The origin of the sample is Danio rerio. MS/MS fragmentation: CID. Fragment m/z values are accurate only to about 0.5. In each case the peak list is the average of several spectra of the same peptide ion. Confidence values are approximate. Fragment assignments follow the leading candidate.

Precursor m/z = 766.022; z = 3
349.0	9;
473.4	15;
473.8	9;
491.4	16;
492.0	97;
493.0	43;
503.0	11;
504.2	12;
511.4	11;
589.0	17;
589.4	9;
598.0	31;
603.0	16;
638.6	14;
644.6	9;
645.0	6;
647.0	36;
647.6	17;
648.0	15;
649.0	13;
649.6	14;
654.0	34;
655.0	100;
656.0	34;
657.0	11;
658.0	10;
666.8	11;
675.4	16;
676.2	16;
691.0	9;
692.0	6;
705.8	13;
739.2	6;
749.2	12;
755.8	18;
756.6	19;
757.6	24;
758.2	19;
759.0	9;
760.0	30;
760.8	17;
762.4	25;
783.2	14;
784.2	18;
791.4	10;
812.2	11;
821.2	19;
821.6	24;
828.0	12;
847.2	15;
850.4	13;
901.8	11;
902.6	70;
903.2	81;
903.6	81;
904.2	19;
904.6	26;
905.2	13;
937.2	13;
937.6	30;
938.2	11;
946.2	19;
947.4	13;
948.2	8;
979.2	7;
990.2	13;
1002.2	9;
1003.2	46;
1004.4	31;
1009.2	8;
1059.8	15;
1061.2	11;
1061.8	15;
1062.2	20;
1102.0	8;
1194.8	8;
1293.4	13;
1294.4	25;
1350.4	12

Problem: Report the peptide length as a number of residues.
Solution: Peptide length = 20 residues.

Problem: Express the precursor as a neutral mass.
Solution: 2295.044 Da, which is the difference m/z − 1.00728 multiplied by 3.

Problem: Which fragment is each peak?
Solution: 492.0 -> y4, 655.0 -> y5, 783.2 -> y6, 946.2 -> y7, 1003.2 -> y8, 644.6 -> y10 2+, 847.2 -> y14 2+, 603.0 -> b6, 598.0 -> b11 2+, 1293.4 -> b12, 647.0 -> b12 2+, 1350.4 -> b13, 821.2 -> b15 2+, 903.2 -> b16 2+, 666.8 -> b13-H2O 2+, 1061.2 -> b19 2+ or y18-H2O 2+, 760.0 -> p-H2O 3+, 493.0 -> y4 isotope, 656.0 -> y5 isotope

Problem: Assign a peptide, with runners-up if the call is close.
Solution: VGSIM[Oxidation]VSC[Carbamidomethyl]GTWVGYQYPGYR - 99%

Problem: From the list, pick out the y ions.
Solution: y4, y5, y6, y7, y8, y10 and y14.

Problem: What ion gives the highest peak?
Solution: The peak at m/z 655.0 belongs to y5, i.e. the last 5 residues (YPGYR), charge 1+.

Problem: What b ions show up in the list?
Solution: b6, b11, b12, b13, b15 and b16.

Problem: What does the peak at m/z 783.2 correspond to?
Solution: Peak m/z 783.2 -> y6: the last 6 residues (QYPGYR), charge 1+.